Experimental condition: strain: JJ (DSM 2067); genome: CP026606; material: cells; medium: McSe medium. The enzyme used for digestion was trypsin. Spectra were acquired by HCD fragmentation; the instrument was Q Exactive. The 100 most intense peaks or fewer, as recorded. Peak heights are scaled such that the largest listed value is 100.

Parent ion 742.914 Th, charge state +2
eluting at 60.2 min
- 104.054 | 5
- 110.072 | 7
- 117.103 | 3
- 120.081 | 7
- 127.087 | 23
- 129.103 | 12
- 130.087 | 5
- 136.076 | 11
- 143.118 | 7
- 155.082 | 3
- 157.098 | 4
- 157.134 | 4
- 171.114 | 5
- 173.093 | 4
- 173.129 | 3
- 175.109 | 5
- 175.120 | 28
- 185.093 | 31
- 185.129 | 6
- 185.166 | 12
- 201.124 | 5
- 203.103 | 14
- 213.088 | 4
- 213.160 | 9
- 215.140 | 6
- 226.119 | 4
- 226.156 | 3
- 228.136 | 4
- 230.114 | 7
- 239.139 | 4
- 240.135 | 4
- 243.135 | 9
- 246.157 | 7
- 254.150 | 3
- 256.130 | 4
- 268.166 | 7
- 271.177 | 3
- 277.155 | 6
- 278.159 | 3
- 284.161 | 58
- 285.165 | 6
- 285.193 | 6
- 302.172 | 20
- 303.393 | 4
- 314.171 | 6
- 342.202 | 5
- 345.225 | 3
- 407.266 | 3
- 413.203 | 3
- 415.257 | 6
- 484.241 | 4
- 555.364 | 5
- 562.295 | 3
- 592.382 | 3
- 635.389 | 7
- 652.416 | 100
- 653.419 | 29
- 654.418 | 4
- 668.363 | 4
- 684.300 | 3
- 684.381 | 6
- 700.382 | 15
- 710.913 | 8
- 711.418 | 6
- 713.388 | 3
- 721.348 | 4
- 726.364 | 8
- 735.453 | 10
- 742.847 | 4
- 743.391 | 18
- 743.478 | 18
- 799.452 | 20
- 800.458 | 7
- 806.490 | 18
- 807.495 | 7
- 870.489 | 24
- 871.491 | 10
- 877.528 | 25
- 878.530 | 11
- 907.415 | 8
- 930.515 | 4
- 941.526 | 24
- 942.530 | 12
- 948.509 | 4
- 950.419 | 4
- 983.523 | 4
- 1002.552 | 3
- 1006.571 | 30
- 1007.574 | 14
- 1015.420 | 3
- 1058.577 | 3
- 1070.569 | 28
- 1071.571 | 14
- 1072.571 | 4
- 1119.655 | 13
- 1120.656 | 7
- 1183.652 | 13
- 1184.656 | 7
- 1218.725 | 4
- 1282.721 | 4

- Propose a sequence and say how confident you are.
  TTVIEAAM(+15.99)PPLVAR 99%

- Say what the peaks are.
  Imm-M	104.054
internal VA-CO	143.118
internal VA	171.114
internal TV-CO	173.129
a2	175.109
y1	175.120
b2-H2O	185.093
internal VI-CO	185.166
internal TV	201.124
b2	203.103
internal VI	213.160
internal IE-CO	215.140
internal IE	243.135
y2	246.157
b3-H2O	284.161
b3-H2O iso1	285.165
b3	302.172
internal IEA	314.171
internal VIE	342.202
y3	345.225
internal PPLV	407.266
b4	415.257
y5	555.364
y6-NH3	635.389
y6	652.416
y6 iso1	653.419
y6 iso2	654.418
b7-H2O	668.363
precursor-CH4SO 2+	710.913
precursor-CH4SO 2+ iso1	711.418
y7-CH4SO	735.453
y7	799.452
y7 iso1	800.458
y8-CH4SO	806.490
y8-CH4SO iso1	807.495
y8	870.489
y8 iso1	871.491
y9-CH4SO	877.528
y9-CH4SO iso1	878.530
y9	941.526
y9 iso1	942.530
y10-CH4SO	1006.571
y10-CH4SO iso1	1007.574
y10	1070.569
y10 iso1	1071.571
y10 iso2	1072.571
y11-CH4SO	1119.655
y11-CH4SO iso1	1120.656
y11	1183.652
y11 iso1	1184.656
y12-CH4SO	1218.725
y12	1282.721

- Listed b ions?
  b2, b3 and b4.

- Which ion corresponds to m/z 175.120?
  The ion observed at m/z 175.120 is y1. It represents the last residue (R), charge 1+.